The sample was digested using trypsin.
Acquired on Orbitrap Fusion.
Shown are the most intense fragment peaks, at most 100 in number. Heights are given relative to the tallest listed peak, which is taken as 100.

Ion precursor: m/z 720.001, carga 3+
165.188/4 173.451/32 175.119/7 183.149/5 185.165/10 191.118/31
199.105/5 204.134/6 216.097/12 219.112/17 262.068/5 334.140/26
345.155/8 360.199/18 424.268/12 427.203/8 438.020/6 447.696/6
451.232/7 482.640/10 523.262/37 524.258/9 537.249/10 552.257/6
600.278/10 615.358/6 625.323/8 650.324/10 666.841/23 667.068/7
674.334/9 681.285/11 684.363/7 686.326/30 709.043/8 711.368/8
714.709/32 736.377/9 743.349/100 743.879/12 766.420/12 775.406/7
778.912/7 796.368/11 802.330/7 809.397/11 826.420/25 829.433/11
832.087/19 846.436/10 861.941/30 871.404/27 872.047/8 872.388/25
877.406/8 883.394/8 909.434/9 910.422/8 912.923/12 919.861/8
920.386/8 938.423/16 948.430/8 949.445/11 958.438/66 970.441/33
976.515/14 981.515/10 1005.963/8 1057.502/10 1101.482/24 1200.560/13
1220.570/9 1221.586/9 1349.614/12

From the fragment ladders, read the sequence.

The precursor has m/z 720.001 and charge 3+, which gives a neutral mass of 2156.981 Da.

The y-ion series, read from the C-terminus, with a start of 19.018 (water plus a proton):
y1 175.119: +156.101 = R
y3 360.199: +185.080 = tentatively A + N, or G + Q, order unknown
y4 523.262: +163.063 = Y
y5 686.326: +163.064 = Y
y6 743.349: +57.023 = G
y7 871.404: +128.055 = Q
y8 958.438: +87.034 = S
y9 1057.502: +99.064 = V
y10 1220.570: +163.068 = Y
y11 1349.614: +129.044 = E
Spacing between the final y ion and MH+: 808.37 = a gap that this step does not resolve

In the b series, reading runs from the N-terminus and begins at a proton (1.007):
b2 219.112: +218.105 = tentatively A + F, order unknown
b3 334.140: +115.028 = D
b(n) 681.285: +347.145 = a gap that this step does not resolve
b(n) 809.397: +128.112 = K
b(n) 938.423: +129.026 = E
b(n) 1101.482: +163.059 = Y
b(n) 1200.560: +99.078 = V

From these steps alone: <218.105>D<347.145>KEYVSQGYY<185.080>R.

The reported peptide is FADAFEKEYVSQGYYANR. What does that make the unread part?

218.105 Da is FA, whose residues add up to 218.106.
347.145 Da is AFE, whose residues add up to 347.148.
185.080 Da is AN, whose residues add up to 185.080.
The peptide's calculated mass is 2156.980 Da.

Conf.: very high
Fragment annotation: 175.119 (y1+) | 191.118 (a2+) | 216.097 (int. SQ) | 219.112 (b2+) | 334.140 (b3+) | 360.199 (y3+) | 523.262 (y4+) | 681.285 (b6+) | 686.326 (y5+) | 743.349 (y6+) | 809.397 (b7+) | 871.404 (y7+) | 877.406 (y14++) | 912.923 (y15++) | 938.423 (b8+) | 958.438 (y8+) | 970.441 (y16++) | 1005.963 (y17++) | 1057.502 (y9+) | 1101.482 (b9+) | 1200.560 (b10+) | 1220.570 (y10+) | 1349.614 (y11+)